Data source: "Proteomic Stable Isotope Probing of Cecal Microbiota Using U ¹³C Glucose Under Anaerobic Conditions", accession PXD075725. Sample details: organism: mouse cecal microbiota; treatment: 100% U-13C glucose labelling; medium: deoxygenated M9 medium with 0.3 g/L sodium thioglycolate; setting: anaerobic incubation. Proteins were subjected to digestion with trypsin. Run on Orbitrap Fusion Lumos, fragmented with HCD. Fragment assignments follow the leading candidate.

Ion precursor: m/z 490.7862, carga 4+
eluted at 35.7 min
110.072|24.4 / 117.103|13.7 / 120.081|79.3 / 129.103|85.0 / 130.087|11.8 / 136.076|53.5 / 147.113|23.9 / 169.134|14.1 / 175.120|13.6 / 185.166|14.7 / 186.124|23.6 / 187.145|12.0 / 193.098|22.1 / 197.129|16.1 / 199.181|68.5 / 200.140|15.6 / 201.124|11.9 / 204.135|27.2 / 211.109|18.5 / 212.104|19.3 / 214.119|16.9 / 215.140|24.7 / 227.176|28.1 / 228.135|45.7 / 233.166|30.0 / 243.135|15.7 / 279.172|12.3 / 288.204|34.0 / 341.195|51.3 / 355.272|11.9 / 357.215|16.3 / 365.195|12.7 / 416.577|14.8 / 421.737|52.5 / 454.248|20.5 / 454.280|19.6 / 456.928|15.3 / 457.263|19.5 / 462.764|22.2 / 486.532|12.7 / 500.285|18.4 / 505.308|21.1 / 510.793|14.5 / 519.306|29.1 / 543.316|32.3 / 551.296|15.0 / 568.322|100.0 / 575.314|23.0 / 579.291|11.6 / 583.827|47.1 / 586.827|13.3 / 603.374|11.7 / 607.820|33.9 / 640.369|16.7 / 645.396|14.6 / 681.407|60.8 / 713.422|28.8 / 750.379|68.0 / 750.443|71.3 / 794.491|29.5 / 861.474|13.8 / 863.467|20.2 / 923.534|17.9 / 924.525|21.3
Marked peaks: 147.113 = y1; 204.135 = y2; 341.195 = y3; 454.280 = y4; 568.322 = y5; 681.407 = y6; 794.491 = y7; 923.534 = y8; 416.577 = y11(3+); 355.272 = b3; 713.422 = b6; 357.215 = b6(2+); 924.525 = b8; 462.764 = b8(2+); 519.306 = b9(2+); 583.827 = b10(2+); 640.369 = b11(2+); 129.103 = y1-H2O; 130.087 = y1-NH3; 186.124 = y2-H2O; 551.296 = y5-NH3; 169.134 = b3-H2O(2+); 454.248 = b8-NH3(2+); 510.793 = b9-NH3(2+); 575.314 = b10-NH3(2+); 486.532 = precursor-NH3(4+); 365.195 = internal NIH; 110.072 = immonium H
Match: KLLKDDPNIEIINIHGK
Confidence: very strong, 99%
Mods: none
Chemical formula: C88H150N24O26
Calculated mass: 1959.1153 Da
Bonds covered: 11 of 16
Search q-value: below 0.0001
Measured neutral mass: 1959.116 Da
Residues whose order the peaks leave open: K1-L3, K4-D6, P7-N8